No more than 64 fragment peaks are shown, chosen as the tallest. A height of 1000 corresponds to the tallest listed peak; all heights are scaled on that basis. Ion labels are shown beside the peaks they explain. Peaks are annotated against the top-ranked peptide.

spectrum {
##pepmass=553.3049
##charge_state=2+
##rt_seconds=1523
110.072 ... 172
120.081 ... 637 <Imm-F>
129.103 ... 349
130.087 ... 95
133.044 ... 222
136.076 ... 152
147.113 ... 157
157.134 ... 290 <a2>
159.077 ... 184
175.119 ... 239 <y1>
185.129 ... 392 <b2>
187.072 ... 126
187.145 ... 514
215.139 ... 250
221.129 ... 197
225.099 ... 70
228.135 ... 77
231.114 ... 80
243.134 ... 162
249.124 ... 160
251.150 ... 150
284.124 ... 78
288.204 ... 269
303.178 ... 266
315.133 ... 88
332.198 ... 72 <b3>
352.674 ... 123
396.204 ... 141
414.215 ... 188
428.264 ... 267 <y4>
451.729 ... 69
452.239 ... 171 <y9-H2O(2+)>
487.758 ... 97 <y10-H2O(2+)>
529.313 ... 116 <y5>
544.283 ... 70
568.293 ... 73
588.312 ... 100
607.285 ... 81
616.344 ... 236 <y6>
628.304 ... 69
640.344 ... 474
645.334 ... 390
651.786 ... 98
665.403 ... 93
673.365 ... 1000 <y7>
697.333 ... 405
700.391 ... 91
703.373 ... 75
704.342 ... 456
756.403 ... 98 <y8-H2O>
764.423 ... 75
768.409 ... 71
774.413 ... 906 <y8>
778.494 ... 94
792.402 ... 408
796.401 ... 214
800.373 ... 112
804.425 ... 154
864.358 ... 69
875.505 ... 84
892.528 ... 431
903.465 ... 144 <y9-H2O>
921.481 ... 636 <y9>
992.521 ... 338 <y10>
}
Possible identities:
1) IAFTGSTPVGR (near certain, 99%)
Chemical formula: C49H80N14O15; Intensity explained: 40%; Cleavages seen: 8 of 10; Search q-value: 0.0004; Order not shown by the fragments: P8-G10

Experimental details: Digestion protease: trypsin. MS instrument: Orbitrap Fusion Lumos | fragmentation: HCD.